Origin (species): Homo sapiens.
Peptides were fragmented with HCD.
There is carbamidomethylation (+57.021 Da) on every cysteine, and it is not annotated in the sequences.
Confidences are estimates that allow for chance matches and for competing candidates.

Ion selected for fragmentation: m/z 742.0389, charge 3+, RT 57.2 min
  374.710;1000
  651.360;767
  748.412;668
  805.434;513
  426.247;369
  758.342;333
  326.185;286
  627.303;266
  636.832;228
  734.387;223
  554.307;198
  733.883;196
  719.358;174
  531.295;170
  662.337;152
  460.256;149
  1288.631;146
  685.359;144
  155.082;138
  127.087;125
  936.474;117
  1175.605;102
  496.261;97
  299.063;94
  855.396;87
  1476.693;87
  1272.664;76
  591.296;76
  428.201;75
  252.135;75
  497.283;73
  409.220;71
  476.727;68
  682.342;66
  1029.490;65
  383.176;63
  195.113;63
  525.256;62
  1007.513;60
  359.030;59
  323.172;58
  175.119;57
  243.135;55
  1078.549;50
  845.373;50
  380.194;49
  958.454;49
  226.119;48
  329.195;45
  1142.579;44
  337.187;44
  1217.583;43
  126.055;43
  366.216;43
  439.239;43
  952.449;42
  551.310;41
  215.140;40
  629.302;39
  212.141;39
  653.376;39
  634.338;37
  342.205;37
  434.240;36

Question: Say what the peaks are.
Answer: y(1) at 175.119; y(3) at 329.195; y(4) at 426.247; y(5) at 497.283; y(6) at 554.307; y(7) at 651.360; y(7)²⁺ at 326.185; y(8) at 748.412; y(8)²⁺ at 374.710; y(9) at 805.434; y(10) at 936.474; y(11) at 1007.513; y(12) at 1078.549; y(13) at 1175.605; y(14) at 1272.664; y(14)²⁺ at 636.832; y(15)²⁺ at 685.359; y(16)²⁺ at 733.883; b(2) at 155.082; b(3) at 252.135; b(4) at 383.176; b(5) at 496.261; b(6) at 627.303; b(7) at 758.342; b(8) at 855.396; b(9) at 952.449; b(12) at 1217.583; b(13) at 1288.631; b(15) at 1476.693; y(4)-NH3 at 409.220; y(7)-NH3 at 634.338; a(2) at 127.087; int(PP) at 195.113; int(PGA) at 226.119; int(PPGA) at 323.172; int(PPAA) at 337.187; int(PAAMG) at 428.201; int(PPPAA) at 434.240; int(PPML) at 439.239; int(PPPPA) at 460.256; int(PPPPAA) at 531.295; y(16)²⁺ 13C at 734.387

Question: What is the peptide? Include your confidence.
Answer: GPPMLMMPPPPAAMGPPGAPPGR, 0.98

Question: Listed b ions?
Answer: b2, b3, b4, b5, b6, b7, b8, b9, b12, b13 and b15.

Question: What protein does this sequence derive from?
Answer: Segment polarity protein dishevelled homolog DVL-3 (DVL3, Q92997), residues 663 to 685.

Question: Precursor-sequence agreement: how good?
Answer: Using the theoretical m/z of 742.0348, one obtains an error of +5.6 ppm.